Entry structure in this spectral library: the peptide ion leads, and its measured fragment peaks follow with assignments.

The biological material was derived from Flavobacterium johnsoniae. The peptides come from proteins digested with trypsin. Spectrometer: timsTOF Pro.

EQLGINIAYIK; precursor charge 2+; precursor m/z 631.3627
mz 206.043, I 90; mz 230.110, I 87, annotation a2; mz 241.081, I 78, annotation b2-NH3; mz 258.107, I 168, annotation b2; mz 284.194, I 80;
mz 285.155, I 59, annotation GIN internal; mz 308.162, I 46; mz 325.182, I 119; mz 326.170, I 112; mz 328.166, I 88;
mz 353.180, I 109, annotation b3-H2O; mz 388.219, I 73; mz 395.230, I 41; mz 399.241, I 79; mz 408.217, I 110;
mz 410.204, I 240, annotation b4-H2O; mz 414.570, I 48; mz 423.258, I 306, annotation y3; mz 462.240, I 55; mz 478.275, I 77;
mz 495.292, I 212; mz 509.275, I 67; mz 523.288, I 309, annotation b5-H2O; mz 526.293, I 61; mz 575.320, I 181;
mz 583.367, I 51; mz 586.285, I 45; mz 592.309, I 58; mz 605.403, I 65; mz 607.382, I 132, annotation y5;
mz 613.856, I 80; mz 617.364, I 316; mz 620.311, I 55; mz 623.351, I 36; mz 647.338, I 59;
mz 697.365, I 60; mz 700.408, I 35; mz 704.397, I 102, annotation y6-NH3; mz 721.422, I 999, annotation y6; mz 730.402, I 36;
mz 732.393, I 60; mz 734.400, I 58; mz 745.431, I 40; mz 750.416, I 34, annotation b7-H2O; mz 751.418, I 72;
mz 817.491, I 70, annotation y7-NH3; mz 834.511, I 118, annotation y7; mz 835.505, I 118; mz 845.480, I 36; mz 850.488, I 49;
mz 856.474, I 55; mz 858.502, I 84; mz 891.508, I 115; mz 891.539, I 343, annotation y8; mz 892.538, I 425;
mz 893.538, I 427; mz 902.491, I 46; mz 971.148, I 35; mz 987.592, I 178, annotation y9-NH3; mz 1004.625, I 245, annotation y9;
mz 1005.613, I 420; mz 1099.578, I 67; mz 1115.646, I 50, annotation y10-NH3; mz 1139.606, I 55
ID confidence: confident

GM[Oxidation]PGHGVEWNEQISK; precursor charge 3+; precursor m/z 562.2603
mz 253.100, I 139; mz 359.676, I 212; mz 364.633, I 150; mz 389.778, I 242; mz 391.098, I 180;
mz 413.143, I 114; mz 431.005, I 128; mz 433.197, I 132; mz 458.262, I 123, annotation y4-NH3; mz 475.288, I 71, annotation y4;
mz 476.286, I 130; mz 485.244, I 73; mz 497.222, I 121; mz 522.623, I 94; mz 539.224, I 137;
mz 553.216, I 78, annotation b6; mz 578.269, I 82; mz 579.275, I 125; mz 586.316, I 100, annotation y5-H2O; mz 604.328, I 64, annotation y5;
mz 637.781, I 180; mz 648.894, I 98; mz 664.840, I 105; mz 690.799, I 139; mz 717.331, I 128, annotation b8-CH4SO;
mz 718.371, I 144, annotation y6; mz 732.346, I 139, annotation y13-NH3²⁺; mz 747.266, I 128; mz 748.851, I 173; mz 753.308, I 96;
mz 781.327, I 71, annotation b8; mz 830.331, I 64; mz 883.408, I 39; mz 887.423, I 189, annotation y7-NH3; mz 912.528, I 27;
mz 963.460, I 84; mz 967.396, I 112, annotation b9; mz 980.418, I 132; mz 1012.553, I 121; mz 1018.498, I 43;
mz 1116.493, I 78; mz 1133.494, I 73; mz 1189.573, I 78, annotation y10; mz 1190.633, I 57; mz 1203.711, I 87;
mz 1337.565, I 78; mz 1480.717, I 999, annotation y13
ID confidence: probable
Other possibilities: GMP[Oxidation]GHGVEWNEQISK: unlikely

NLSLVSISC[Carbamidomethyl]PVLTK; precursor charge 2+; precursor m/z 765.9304
mz 201.120, I 97; mz 212.111, I 165; mz 228.133, I 394, annotation b2; mz 230.149, I 127, annotation y2-H2O; mz 230.156, I 102;
mz 248.159, I 115, annotation y2; mz 265.154, I 123; mz 281.137, I 82; mz 284.156, I 148; mz 297.157, I 187, annotation b3-H2O;
mz 300.194, I 163, annotation SLV internal; mz 315.159, I 252; mz 315.167, I 133, annotation b3; mz 327.197, I 90; mz 361.246, I 153, annotation y3;
mz 362.146, I 85; mz 369.216, I 93; mz 410.239, I 467, annotation b4-H2O; mz 428.253, I 359, annotation b4; mz 430.174, I 113;
mz 459.259, I 112, annotation y8²⁺; mz 527.325, I 110, annotation b5; mz 558.366, I 158; mz 584.324, I 93; mz 595.323, I 214;
mz 596.351, I 118, annotation b6-H2O; mz 610.831, I 110; mz 611.359, I 90; mz 614.354, I 85, annotation b6; mz 625.361, I 98;
mz 629.371, I 122; mz 643.364, I 122, annotation y12-H2O²⁺; mz 680.251, I 87; mz 692.419, I 125; mz 707.345, I 113;
mz 711.431, I 107; mz 717.406, I 275, annotation y6; mz 717.868, I 203; mz 720.401, I 82; mz 752.434, I 85;
mz 754.416, I 112; mz 756.928, I 98, annotation precursor-H2O²⁺; mz 763.385, I 127; mz 767.898, I 107; mz 768.405, I 202;
mz 804.431, I 999, annotation y7; mz 823.474, I 93; mz 839.372, I 88; mz 841.525, I 90; mz 877.455, I 123;
mz 917.512, I 459, annotation y8; mz 952.839, I 140; mz 968.510, I 82; mz 1004.546, I 854, annotation y9; mz 1004.578, I 147;
mz 1006.551, I 556; mz 1074.581, I 85; mz 1103.606, I 300, annotation y10; mz 1104.622, I 597; mz 1124.597, I 82;
mz 1129.627, I 93; mz 1217.707, I 202; mz 1220.649, I 98; mz 1303.743, I 147, annotation y12
ID confidence: confident